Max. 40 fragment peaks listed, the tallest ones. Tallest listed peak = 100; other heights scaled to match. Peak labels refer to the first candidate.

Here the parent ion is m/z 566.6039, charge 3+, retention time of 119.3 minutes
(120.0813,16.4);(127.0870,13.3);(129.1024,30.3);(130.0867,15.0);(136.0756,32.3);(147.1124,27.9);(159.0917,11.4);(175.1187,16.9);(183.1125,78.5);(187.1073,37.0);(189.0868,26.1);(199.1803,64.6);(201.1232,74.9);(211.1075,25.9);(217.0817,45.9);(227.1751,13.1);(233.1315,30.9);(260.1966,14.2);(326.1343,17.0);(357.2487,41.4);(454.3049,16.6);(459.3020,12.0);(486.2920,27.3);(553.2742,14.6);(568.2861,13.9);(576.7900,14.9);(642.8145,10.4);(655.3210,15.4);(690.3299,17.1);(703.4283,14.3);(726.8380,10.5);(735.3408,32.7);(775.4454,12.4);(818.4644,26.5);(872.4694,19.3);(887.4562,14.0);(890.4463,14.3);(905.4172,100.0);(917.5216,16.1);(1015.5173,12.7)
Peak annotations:
y1: 147.1124
y2: 260.1966
y3: 357.2487
y7: 887.4562
y8: 1015.5173
y9++: 576.7900
y12++: 735.3408
y1-H2O: 129.1024
y1-NH3: 130.0867
y9-NH3++: 568.2861
y12-NH3++: 726.8380
b2-H2O: 211.1075
b3-H2O: 326.1343
a2: 201.1232
Imm-W: 159.0917
Best hit: EVDAMHQWENTPLK
Conf.: 99%
Modified residues: none
Monoisotopic mass: 1696.7879 Da
Error: +1.2 ppm
Bonds covered: 7 of 13
Protein: CASP8-associated protein 2 (CASP8AP2, Q9UKL3)
Neutral mass: 1696.790 Da
Order not shown by the fragments: E1-V2, D3-M5, W8-T11

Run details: This one is from Homo sapiens. The sample: strain: LoVo. enzyme=trypsin. Which fragmentation method? HCD.